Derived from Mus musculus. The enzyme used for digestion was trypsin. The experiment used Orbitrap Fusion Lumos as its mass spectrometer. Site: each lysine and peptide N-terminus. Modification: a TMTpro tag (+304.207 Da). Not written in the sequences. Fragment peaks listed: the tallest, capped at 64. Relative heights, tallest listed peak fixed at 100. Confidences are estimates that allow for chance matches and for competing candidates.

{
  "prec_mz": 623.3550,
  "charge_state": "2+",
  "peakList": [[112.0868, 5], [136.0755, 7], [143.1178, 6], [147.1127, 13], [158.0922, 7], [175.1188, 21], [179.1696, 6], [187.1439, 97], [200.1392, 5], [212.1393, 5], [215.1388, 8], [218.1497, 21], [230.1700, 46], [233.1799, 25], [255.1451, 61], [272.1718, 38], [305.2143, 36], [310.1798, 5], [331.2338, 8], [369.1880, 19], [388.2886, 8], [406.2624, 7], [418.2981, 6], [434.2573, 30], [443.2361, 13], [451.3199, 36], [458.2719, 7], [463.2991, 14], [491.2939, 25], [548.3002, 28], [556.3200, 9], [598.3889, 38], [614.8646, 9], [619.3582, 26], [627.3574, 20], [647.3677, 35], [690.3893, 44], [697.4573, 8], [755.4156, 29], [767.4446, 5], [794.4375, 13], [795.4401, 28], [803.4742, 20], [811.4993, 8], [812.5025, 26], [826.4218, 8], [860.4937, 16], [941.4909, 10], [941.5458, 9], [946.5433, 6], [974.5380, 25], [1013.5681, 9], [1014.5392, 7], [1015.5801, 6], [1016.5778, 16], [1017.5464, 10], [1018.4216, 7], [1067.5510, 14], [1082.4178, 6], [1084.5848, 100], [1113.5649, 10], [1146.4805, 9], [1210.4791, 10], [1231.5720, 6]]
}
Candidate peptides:
- WQAIGNPR [near certain]
PTMs: only the fixed ones | Formula: C50[13C]7H89N15[15N]2O14 | Monoisotopic mass: 1244.6950 Da | Error: +0.3 ppm | Intensity explained: 36% | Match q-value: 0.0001 | Protein's organism: Mus musculus | Neutral mass: 1244.695 Da
Matched peaks: 112.09 immonium R-17; 158.09 y1-17; 175.12 y1; 255.15 y2-17; 272.17 y2; 305.21 tag ion; 369.19 y3-17; 443.24 y4; 463.30 a1; 491.29 b1; 556.32 y5; 619.36 b2; 627.36 y6; 690.39 b3; 755.42 y7; 803.47 b4; 860.49 b5; 946.54 a6; 974.54 b6